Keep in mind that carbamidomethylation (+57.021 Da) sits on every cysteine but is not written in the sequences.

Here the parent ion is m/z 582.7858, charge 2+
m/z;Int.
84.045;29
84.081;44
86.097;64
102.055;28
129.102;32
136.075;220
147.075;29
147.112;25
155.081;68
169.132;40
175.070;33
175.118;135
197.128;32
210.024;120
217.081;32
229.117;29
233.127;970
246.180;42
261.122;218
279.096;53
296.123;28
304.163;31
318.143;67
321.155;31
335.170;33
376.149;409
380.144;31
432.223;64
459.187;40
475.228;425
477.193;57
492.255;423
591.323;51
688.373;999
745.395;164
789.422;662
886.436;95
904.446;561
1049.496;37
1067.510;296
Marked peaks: immonium Y 136.075, int. PG 155.081, int. PV-CO 169.132, y1 175.118, int. PV 197.128, int. DT 217.081, a2 233.127, b2 261.122, int. YD 279.096, int. PGY 318.143, y2-NH3 321.155, b3 376.149, int. YDT 380.144, b4-H2O 459.187, y4-NH3 475.228, b4 477.193, y4 492.255, y5 591.323, y6 688.373, y7 789.422, y8-H2O 886.436, y8 904.446, y9-H2O 1049.496, y9 1067.510
Likeliest peptide: PYDTPVPGYR
Match probability: 99%
Mods: none
Matched intensity: 88%
Backbone bonds with an ion: 7 of 9
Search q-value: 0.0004
Precursor neutral mass: 1163.557 Da
Order not shown by the fragments: P7-Y9

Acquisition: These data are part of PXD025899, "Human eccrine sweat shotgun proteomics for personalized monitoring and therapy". The sample under study is from Homo sapiens. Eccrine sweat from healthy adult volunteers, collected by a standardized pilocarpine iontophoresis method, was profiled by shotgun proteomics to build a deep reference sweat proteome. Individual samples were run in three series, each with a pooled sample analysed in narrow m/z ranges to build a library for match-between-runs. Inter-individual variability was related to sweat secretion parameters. Sample conditions: material: eccrine sweat; clinical group: healthy. Protease used: trypsin. Acquisition was done on Q Exactive Plus. The peak lists were processed by MaxQuant, which moves fragments of known charge to their 1+ m/z.